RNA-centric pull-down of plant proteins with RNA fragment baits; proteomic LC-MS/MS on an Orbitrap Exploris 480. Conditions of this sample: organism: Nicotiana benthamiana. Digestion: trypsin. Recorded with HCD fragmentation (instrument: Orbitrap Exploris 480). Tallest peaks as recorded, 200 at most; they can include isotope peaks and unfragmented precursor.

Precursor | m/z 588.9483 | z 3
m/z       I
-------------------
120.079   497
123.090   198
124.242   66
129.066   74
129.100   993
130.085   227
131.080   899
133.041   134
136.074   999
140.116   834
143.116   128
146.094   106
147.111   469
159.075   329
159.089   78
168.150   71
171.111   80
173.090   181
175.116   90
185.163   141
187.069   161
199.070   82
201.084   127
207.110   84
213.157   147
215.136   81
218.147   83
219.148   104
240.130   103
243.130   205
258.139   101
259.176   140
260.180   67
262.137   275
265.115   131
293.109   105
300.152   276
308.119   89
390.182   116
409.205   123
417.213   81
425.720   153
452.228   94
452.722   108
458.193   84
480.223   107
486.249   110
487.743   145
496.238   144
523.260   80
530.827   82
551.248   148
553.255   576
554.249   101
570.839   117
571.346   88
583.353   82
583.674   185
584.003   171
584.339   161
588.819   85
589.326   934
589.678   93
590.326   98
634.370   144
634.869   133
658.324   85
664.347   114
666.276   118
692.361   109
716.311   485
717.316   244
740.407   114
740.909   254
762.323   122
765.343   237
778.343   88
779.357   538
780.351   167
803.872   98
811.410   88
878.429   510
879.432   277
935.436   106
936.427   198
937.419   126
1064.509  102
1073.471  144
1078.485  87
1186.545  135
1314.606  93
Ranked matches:
1. SAYEKLDEIYGSFDK [firm]
PTMs: none; Error: -1.3 ppm; Cleavages seen: 10 of 14; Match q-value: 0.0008; Stretches of unproven order: S1-A2, Y3-K5, D7-E8
Fragment assignments:
136.074,imm(Y)
129.100,y1-H2O
131.080,a2
553.255,y5
120.079,imm(F)
716.311,y6
147.111,y1
159.075,b2
262.137,y2
717.316,y6 M+1
130.085,y1-NH3
936.427,b8
496.238,y4
1073.471,y9
1186.545,y10
409.205,y3
486.249,internal EKLD
692.361,b6
803.872,y13 2+
308.119,internal YGS
811.410,y7-H2O